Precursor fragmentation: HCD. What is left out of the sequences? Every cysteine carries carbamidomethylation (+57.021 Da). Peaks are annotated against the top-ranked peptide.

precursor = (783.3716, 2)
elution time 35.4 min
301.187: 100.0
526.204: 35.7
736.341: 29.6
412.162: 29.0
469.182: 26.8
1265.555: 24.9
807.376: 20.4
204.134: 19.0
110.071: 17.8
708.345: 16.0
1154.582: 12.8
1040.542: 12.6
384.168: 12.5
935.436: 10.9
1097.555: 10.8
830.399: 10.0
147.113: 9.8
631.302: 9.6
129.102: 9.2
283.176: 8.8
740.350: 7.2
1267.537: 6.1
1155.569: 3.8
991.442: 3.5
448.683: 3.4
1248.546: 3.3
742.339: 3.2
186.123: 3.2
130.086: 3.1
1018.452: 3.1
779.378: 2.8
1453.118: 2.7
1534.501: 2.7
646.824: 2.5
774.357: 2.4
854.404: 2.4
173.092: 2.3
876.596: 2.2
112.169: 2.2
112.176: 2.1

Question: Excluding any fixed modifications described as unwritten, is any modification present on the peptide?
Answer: Yes. Modification(s): cyclisation to pyroglutamate on the N-terminus.

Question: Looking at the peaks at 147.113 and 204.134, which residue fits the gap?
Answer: The distance between the peaks is 57.021, which fits the residue mass of glycine (G), 57.021.

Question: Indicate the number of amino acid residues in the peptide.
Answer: 15 residues long.

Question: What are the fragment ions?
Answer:
147.113: y1
204.134: y2
301.187: y3
631.302: y6
830.399: y8
1040.542: y10
1097.555: y11
1154.582: y12
412.162: b3
469.182: b4
526.204: b5
736.341: b7
807.376: b8
935.436: b9
1265.555: b12
129.102: y1-H2O
130.086: y1-NH3
186.123: y2-H2O
283.176: y3-H2O
742.339: y7-NH3
384.168: a3
708.345: a7
779.378: a8
774.357: precursor-H2O++
110.071: Imm-H

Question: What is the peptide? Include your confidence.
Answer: (-17.03)-QYHGGPLAQTNDPGK
P(correct): 0.99
Alternatives: none

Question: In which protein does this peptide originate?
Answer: Leucine-rich repeat and transmembrane domain-containing protein 1 (LRTM1, Q9HBL6), residues 319 to 333.

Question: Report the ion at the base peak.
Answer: m/z: 301.187 | Ion: y3 | Description: the last 3 residues (PGK), charge 1+